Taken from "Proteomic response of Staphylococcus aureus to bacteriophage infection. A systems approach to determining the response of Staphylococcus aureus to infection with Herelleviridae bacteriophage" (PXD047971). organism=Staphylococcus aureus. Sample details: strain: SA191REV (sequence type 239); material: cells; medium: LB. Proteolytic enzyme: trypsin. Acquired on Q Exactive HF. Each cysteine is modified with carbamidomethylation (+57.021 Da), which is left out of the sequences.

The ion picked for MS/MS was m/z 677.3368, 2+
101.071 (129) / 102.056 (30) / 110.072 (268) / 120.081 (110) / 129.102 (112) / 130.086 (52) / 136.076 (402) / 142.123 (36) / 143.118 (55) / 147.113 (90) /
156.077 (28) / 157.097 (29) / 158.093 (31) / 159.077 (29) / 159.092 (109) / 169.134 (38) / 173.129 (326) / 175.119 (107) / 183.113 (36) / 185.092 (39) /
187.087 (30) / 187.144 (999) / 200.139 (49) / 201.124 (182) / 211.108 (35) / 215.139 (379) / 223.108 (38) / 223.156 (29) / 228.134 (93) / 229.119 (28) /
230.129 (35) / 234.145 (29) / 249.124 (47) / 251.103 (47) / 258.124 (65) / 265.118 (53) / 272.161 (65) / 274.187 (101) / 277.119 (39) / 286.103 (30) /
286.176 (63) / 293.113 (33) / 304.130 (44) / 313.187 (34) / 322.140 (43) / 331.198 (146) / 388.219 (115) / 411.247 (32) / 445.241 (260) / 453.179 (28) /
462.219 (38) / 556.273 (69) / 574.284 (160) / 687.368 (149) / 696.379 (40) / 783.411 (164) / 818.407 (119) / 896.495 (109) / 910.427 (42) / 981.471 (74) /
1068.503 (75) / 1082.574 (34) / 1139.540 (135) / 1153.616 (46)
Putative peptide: TLASYMIEGGPSK (prob. 99%)
Precursor error: -4.1 ppm; Bonds covered: 11 of 12; Species: Staphylococcus aureus; Measured neutral mass: 1352.659 Da; Order not shown by the fragments: T1-L2
Ions assigned: imm E = 102.056; y1-H2O = 129.102; y1-NH3 = 130.086; imm Y = 136.076; y1 = 147.113; int PS-CO = 157.097; int AS = 159.077; int PS = 185.092; a2 = 187.144; b2 = 215.139; int SY-CO = 223.108; y2 = 234.145; int SY = 251.103; int LAS = 272.161; b3 = 286.176; int ASY-H2O = 304.130; y3-H2O = 313.187; int ASY = 322.140; y3 = 331.198; y4 = 388.219; y5 = 445.241; int ASYM = 453.179; y6-H2O = 556.273; y6 = 574.284; y7 = 687.368; y8 = 818.407; y9 = 981.471; y10 = 1068.503; y11 = 1139.540